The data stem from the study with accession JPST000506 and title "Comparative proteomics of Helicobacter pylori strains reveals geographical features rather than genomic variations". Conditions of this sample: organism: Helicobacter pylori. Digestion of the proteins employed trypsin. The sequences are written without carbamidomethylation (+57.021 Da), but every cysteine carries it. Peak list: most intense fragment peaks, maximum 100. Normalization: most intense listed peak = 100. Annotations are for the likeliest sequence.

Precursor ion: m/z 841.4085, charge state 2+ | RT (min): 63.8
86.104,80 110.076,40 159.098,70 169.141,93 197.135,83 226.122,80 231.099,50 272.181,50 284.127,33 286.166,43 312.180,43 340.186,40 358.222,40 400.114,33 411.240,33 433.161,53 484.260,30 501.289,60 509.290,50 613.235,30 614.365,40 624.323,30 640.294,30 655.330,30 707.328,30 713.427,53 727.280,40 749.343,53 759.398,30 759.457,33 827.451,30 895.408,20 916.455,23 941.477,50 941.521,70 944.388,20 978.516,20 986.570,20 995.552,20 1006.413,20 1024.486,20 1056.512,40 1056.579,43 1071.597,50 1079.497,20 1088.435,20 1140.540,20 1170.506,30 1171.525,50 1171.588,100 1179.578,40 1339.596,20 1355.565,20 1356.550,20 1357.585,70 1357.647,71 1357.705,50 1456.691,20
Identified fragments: y2 272.181, y5 501.289, y6 614.365, y7 713.427, y8 827.451, y9 941.521, y10 1056.512, y11 1171.588, y12 1357.647, y13 1456.691, b3 226.122, y5-NH3 484.260, y12-H2O 1339.596
Likeliest peptide: GAPVWDDNNVITAGPR 99%
Modified residues: none
Molecular formula: C73H112N22O24
Theoretical neutral mass: 1680.8220 Da
Cleavages seen: 10 of 15
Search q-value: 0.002